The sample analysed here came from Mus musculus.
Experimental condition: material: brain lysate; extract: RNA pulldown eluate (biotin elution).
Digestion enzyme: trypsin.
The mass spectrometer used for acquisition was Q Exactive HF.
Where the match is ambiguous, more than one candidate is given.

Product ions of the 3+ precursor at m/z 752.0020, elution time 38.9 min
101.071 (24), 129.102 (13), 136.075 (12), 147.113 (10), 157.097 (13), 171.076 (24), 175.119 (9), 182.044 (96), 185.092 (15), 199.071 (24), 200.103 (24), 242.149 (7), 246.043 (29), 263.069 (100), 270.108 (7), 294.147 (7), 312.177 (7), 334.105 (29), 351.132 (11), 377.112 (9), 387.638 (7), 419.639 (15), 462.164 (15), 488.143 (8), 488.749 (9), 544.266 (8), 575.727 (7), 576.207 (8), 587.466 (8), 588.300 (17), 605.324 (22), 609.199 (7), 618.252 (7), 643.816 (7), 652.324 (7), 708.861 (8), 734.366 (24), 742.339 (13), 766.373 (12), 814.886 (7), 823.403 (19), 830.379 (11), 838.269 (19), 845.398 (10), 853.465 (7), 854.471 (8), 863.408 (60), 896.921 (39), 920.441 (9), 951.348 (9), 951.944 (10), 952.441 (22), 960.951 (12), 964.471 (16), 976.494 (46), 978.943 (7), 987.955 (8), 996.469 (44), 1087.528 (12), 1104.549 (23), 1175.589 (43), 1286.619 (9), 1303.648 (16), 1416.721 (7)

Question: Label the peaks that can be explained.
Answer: y1 +K at 147.113, y5 at 605.324, y6 +E at 734.366, y7 +E at 863.408, y8 +I at 976.494, y8^2 at 488.749, y9 +Q at 1104.549, y10 +A at 1175.589, y10^2 at 588.300, y11 +Q at 1303.648, y11^2 at 652.324, y12 +L at 1416.721, y12^2 at 708.861, y14^2 +ND at 823.403, y15^2 +M(+15.99) at 896.921, y16^2 +Q at 960.951, y17^2 +A at 996.469, b2 +DM(+15.99) at 263.069, b3 +A at 334.105, b4 +Q at 462.164, b5 +M(+15.99) at 609.199, b7 +ND at 838.269, b8 +L at 951.348, y1-H2O at 129.102, y7-H2O at 845.398, y9-NH3 at 1087.528, y9-NH3^2 at 544.266, y11-NH3 at 1286.619, y11-NH3^2 at 643.816, y14-NH3^2 at 814.886, y16-H2O^2 at 951.944, y16-NH3^2 at 952.441, y17-CH4SO^2 at 964.471, y17-NH3^2 at 987.955, b2-CH4SO at 199.071, b3-CH4SO at 270.108, internal-AQ at 200.103, internal-LQ at 242.149, internal-M(+15.99)ND at 377.112, Q immonium at 101.071

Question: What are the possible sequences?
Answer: DM(+15.99)AQM(+15.99)NDLQAQIEESNKEK - confident

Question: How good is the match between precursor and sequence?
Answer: Since the calculated m/z is 752.0036, the error works out to -2.1 ppm.

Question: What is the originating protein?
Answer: Unconventional myosin-XVIIIa (Myo18a, Q9JMH9), residues 1768 to 1786.

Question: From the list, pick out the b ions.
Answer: b2, b3, b4, b5, b7 and b8.

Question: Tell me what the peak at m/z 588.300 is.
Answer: The peak at m/z 588.300 is assigned to y10^2, which represents the last 10 residues (AQIEESNKEK), charge 2+.